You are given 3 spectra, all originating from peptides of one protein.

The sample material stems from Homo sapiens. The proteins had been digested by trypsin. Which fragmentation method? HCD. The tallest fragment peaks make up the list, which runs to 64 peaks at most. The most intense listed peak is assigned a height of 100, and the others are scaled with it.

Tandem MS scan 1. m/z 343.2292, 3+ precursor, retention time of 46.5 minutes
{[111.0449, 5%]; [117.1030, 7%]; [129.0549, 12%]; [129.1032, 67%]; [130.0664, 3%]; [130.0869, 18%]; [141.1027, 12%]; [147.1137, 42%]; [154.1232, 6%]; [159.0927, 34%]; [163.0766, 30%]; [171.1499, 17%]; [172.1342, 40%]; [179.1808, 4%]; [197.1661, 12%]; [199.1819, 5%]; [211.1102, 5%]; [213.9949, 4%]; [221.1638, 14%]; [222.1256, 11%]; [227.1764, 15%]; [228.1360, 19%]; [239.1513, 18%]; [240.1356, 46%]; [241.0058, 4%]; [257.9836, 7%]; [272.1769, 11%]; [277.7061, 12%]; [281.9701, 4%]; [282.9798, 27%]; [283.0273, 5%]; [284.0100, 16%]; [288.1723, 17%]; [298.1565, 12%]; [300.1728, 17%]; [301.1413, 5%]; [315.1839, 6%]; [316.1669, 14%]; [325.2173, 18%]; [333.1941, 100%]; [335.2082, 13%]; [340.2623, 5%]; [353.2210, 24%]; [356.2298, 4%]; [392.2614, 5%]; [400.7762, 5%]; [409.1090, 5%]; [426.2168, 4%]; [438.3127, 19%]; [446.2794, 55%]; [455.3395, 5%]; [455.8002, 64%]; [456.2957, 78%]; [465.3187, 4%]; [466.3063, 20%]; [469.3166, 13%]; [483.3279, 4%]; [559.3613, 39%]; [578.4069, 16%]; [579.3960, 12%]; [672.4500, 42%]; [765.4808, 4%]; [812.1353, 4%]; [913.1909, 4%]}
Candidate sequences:
* VQKILIWK, probability 0.99
Fragment matches:
y1-H2O 129.1032
y1-NH3 130.0869
y1 147.1137
imm W 159.0927
internal IL-CO 199.1819
b2-NH3 211.1102
internal IL 227.1764
b2 228.1360
internal IW-CO 272.1769
internal IW 300.1728
y2-H2O 315.1839
y2-NH3 316.1669
y2 333.1941
internal ILI 340.2623
b3 356.2298
y6-NH3²⁺ 392.2614
y6²⁺ 400.7762
y3 446.2794
y7-NH3²⁺ 456.2957
b4 469.3166
y4 559.3613
y5 672.4500

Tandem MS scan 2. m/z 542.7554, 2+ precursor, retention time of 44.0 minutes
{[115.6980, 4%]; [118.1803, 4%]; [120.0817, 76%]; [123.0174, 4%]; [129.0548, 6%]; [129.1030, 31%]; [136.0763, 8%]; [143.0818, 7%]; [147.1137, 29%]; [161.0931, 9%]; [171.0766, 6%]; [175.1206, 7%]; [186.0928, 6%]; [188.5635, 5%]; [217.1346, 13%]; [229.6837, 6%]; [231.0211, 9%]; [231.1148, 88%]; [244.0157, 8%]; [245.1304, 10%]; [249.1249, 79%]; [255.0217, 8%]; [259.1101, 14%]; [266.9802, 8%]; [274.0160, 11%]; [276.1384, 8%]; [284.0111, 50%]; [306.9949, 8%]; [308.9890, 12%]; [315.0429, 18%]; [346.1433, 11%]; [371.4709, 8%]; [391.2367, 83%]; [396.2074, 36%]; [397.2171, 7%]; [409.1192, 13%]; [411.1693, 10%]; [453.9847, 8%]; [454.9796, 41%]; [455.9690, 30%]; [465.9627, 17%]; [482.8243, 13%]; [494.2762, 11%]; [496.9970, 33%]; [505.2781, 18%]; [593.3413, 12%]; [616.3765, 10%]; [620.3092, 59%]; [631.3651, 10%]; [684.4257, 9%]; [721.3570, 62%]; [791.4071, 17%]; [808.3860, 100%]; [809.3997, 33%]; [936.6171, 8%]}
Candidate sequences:
* EFSTN(+0.98)NPFK, probability 0.95
* EFSTNN(+0.98)PFK, probability 0.05
Fragment matches under the best match:
imm F 120.0817
y1-H2O 129.1030
y1 147.1137
internal PF-CO 217.1346
internal PF 245.1304
a2 249.1249
b2-H2O 259.1101
b3-H2O 346.1433
y3 391.2367
y4 505.2781
y5 620.3092
y6 721.3570
y7 808.3860

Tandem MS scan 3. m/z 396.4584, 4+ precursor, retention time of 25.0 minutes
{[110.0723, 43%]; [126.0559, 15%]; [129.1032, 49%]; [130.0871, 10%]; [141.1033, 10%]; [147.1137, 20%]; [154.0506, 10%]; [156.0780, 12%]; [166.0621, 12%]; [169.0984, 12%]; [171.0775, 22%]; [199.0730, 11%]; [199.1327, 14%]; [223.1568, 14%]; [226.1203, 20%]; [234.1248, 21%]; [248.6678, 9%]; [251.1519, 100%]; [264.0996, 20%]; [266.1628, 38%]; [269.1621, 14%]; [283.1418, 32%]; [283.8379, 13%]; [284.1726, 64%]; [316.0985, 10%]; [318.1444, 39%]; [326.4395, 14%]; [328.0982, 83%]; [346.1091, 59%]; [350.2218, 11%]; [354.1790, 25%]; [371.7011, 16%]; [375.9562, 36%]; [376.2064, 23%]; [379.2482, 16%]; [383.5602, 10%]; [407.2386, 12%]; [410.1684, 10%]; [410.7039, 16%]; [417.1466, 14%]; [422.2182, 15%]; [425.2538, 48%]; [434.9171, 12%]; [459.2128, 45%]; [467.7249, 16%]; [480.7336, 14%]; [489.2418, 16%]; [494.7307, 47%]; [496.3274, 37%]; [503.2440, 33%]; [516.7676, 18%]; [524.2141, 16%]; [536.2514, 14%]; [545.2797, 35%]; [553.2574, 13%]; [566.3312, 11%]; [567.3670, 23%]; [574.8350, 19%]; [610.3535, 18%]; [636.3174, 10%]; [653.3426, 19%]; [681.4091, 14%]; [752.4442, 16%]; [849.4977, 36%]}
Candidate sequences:
* ESM(+15.99)AGNKPANAVLHK, probability 0.99
Fragment matches:
imm H 110.0723
y1-H2O 129.1032
y1-NH3 130.0871
y1 147.1137
b2-H2O 199.0730
y3²⁺ 199.1327
y4²⁺ 248.6678
y2-H2O 266.1628
internal PAN 283.1418
y8³⁺ 283.8379
y2 284.1726
b3-H2O 346.1091
internal VLH 350.2218
internal PANA 354.1790
y3-H2O 379.2482
y11³⁺ 383.5602
y12³⁺ 407.2386
b4-H2O 417.1466
y8²⁺ 425.2538
y4 496.3274
internal PANAVL 566.3312
y5 567.3670
y11²⁺ 574.8350
y12²⁺ 610.3535
y6 681.4091
y7 752.4442
y8 849.4977

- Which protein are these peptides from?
  Chromodomain-helicase-DNA-binding protein 4 (CHD4, Q14839).